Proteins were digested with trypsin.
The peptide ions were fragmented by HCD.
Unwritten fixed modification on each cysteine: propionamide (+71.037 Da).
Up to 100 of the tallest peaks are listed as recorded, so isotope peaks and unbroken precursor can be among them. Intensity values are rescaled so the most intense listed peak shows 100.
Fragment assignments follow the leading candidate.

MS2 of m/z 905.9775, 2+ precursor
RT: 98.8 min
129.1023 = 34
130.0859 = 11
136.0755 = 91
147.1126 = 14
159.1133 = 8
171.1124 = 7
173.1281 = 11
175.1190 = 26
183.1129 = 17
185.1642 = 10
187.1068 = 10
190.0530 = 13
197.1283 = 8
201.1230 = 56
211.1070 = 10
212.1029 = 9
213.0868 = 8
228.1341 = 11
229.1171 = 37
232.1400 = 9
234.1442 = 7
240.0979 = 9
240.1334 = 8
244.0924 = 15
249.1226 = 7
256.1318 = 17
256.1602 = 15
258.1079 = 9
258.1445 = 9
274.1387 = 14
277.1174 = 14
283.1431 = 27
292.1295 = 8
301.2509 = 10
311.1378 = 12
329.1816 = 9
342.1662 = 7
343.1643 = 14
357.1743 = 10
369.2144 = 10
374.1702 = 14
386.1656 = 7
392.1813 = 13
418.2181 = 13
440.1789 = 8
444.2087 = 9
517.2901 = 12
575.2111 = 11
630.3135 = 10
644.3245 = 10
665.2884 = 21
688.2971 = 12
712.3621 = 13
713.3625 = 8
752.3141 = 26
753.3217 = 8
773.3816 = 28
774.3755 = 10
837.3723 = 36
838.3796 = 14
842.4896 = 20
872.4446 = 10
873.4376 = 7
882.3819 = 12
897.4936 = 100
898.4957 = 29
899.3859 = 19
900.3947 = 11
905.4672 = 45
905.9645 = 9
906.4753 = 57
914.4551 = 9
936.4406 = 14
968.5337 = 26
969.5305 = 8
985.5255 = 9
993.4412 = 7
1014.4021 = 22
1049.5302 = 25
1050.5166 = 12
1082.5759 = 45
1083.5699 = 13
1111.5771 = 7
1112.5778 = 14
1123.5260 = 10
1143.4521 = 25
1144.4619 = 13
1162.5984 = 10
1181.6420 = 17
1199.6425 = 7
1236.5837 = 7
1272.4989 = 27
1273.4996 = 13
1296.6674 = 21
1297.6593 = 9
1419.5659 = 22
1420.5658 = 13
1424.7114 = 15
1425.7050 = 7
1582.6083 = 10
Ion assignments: y1+ +R = 175.1190; y2+ +G = 232.1400; y3+ +W = 418.2181; y4+ +V = 517.2901; y8+ = 897.4936; y9+ +A = 968.5337; y10+ +N = 1082.5759; y11+ +V = 1181.6420; y12+ +D = 1296.6674; y13+ +Q = 1424.7114; b2+ +SV = 187.1068; b3+ +S = 274.1387; b6+ +IQD = 630.3135; b9+ +VNA = 914.4551; b3-H2O+ = 256.1318; b4-H2O+ = 369.2144; b7-NH3+ = 712.3621; a2+ = 159.1133; internal SIQ = 329.1816; internal IQD = 357.1743; internal SIQD = 444.2087; b7-NH3+ 13C = 713.3625; y8+ 13C = 898.4957; y9+ 13C = 969.5305; y10+ 13C = 1083.5699; y13+ 13C = 1425.7050
Assignment: SVSIQDVNAPPSVVWGR
Confidence: 0.99
Mods: none | Monoisotopic mass: 1809.9373 Da | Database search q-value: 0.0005 | From protein: Coenzyme Q-binding protein COQ10 START domain-containing protein (PANT1444_LOCUS14116, A0A7S0EWP7) | Precursor neutral mass: 1809.940 Da | Stretches of unproven order: S1-V2, P10-V13